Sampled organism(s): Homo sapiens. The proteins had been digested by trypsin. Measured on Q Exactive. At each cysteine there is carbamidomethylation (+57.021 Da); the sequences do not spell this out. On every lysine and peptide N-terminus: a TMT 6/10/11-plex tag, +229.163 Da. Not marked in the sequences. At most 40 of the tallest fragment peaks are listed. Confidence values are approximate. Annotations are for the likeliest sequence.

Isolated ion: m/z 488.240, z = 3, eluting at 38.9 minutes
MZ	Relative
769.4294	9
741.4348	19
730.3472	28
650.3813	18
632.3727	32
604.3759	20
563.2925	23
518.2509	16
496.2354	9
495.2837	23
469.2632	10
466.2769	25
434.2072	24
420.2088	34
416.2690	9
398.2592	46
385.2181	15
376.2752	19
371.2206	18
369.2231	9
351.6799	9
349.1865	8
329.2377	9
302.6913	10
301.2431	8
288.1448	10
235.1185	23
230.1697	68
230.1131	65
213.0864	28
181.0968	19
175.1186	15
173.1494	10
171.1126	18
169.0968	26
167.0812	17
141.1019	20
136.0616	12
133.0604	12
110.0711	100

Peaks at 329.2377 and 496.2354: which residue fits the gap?
Measured gap 166.9977 versus residue mass 166.9984: a match to serine (S) with phosphorylation.

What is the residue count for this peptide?
Residue count: 11.

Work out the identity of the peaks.
133.0604: y(1) +N, 230.1131: y(2) +P, 329.2377: b(1) +V, 496.2354: b(2) +S[Phospho], 730.3472: b(4) +PH, 434.2072: b(5)++ +H, 518.2509: b(7)++ +PA, 213.0864: y(2)-NH3, 398.2592: b(2)-H3PO4, 632.3727: b(4)-H3PO4, 769.4294: b(5)-H3PO4, 385.2181: b(5)-H3PO4++, 469.2632: b(7)-H3PO4++, 301.2431: a(1), 141.1019: internal PA-CO, 169.0968: internal PA, 235.1185: internal PH, 110.0711: imm(H), 230.1697: cleaved tag

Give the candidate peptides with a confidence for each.
VS[Phospho]PHHPAPTPN
Probability: 0.99
Alternatives: none